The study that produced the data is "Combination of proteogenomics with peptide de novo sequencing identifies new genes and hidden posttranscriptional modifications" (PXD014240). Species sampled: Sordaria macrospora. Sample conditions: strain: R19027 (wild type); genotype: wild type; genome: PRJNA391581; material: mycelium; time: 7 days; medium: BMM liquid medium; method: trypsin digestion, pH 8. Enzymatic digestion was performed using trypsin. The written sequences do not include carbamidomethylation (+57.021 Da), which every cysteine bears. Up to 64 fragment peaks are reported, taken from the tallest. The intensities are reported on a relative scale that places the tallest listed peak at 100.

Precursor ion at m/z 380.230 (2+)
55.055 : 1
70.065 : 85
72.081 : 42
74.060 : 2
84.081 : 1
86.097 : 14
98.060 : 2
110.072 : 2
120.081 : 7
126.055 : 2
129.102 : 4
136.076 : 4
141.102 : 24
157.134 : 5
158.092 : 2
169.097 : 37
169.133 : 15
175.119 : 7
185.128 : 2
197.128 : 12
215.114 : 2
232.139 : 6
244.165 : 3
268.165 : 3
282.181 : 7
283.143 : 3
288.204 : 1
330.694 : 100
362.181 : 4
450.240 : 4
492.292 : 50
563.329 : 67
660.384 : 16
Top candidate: VPALFGR (very high)
Intensity explained: 95%
Bonds covered: 5 of 6
Taxon: Sordaria macrospora
Order taken from the database: L4-F5
Peaks accounted for: 175.12 (y1); 232.14 (y2); 492.29 (y4); 563.33 (y5); 660.38 (y6); 330.69 (y6(2+)); 197.13 (b2); 268.17 (b3); 158.09 (y1-17); 215.11 (y2-17); 362.18 (y3-17); 169.13 (a2); 141.10 (internal PA-28); 157.13 (internal AL-28); 169.10 (internal PA); 185.13 (internal AL); 282.18 (internal PAL); 70.07 (Imm-P); 72.08 (Imm-V); 86.10 (Imm-L/I); 120.08 (Imm-F)